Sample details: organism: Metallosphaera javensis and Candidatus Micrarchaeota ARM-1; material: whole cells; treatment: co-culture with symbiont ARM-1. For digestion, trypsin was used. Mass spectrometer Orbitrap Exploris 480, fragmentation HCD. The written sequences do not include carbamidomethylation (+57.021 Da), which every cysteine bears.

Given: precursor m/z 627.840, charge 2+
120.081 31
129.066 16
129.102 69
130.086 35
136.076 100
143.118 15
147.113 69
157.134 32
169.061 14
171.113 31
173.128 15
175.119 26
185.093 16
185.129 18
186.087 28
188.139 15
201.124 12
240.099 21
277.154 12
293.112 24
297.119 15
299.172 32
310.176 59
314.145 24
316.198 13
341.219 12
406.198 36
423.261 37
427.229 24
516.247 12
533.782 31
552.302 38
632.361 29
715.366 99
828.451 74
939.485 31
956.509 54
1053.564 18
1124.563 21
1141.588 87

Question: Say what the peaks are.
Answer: 147.113: y1 +K, 310.176: y2 +Y, 423.261: y3 +L, 552.302: y4 +E, 715.366: y5 +Y, 828.451: y6 +I, 956.509: y7 +Q, 1141.588: y9 +GQ, 171.113: b2 +IG, 299.172: b3 +Q, 427.229: b4 +Q, 129.102: y1-H2O, 130.086: y1-NH3, 939.485: y7-NH3, 533.782: y8-H2O^2, 1124.563: y9-NH3, 143.118: a2, 186.087: internal-GQ, 277.154: internal-IY, 293.112: internal-YE, 314.145: internal-GQQ, 406.198: internal-IYE, 136.076: immonium Y

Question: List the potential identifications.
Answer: IGQQIYELYK
ID confidence: high

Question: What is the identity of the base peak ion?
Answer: Peak m/z 136.076 -> immonium Y: the immonium ion of tyrosine.

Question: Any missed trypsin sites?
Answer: Missed cleavages: none.

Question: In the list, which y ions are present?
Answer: y1, y2, y3, y4, y5, y6, y7 and y9.